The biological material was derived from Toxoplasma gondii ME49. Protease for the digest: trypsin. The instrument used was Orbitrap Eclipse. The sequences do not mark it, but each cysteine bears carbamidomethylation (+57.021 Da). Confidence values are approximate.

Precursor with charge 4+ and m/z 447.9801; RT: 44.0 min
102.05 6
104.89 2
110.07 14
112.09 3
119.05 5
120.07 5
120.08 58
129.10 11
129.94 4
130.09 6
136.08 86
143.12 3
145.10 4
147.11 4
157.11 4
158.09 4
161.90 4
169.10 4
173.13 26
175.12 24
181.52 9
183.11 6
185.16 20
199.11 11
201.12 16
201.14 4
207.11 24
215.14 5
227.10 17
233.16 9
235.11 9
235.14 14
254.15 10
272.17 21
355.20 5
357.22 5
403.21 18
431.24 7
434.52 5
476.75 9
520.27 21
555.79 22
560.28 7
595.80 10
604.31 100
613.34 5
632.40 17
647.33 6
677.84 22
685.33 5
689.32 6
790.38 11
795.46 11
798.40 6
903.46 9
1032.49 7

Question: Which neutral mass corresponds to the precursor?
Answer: In daltons, 1787.891, from (m/z − 1.00728) × 4.

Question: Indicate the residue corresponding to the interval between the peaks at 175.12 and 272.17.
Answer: For a gap of 97.05, the match is proline (P), with residue mass 97.05.

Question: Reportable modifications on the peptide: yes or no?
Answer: No, nothing to report.

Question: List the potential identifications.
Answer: YASLFPASHLCNRPR [very high, 99%]

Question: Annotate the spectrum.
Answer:
110.07,immonium H
112.09,immonium R-NH3
120.08,immonium F
136.08,immonium Y
157.11,y1-H2O
158.09,y1-NH3
169.10,internal PA
173.13,internal SL-CO
175.12,y1
183.11,internal SL-H2O
201.12,internal SL
207.11,a2
235.11,b2
272.17,y2
403.21,y10^3+
476.75,y7^2+
520.27,y8^2+
555.79,y9^2+
595.80,y10-NH3^2+
604.31,y10^2+
677.84,y11^2+
685.33,y5-NH3
798.40,y6-NH3

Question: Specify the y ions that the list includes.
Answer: y1, y2, y7, y8, y9, y10 and y11.

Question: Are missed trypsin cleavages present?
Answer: No, none.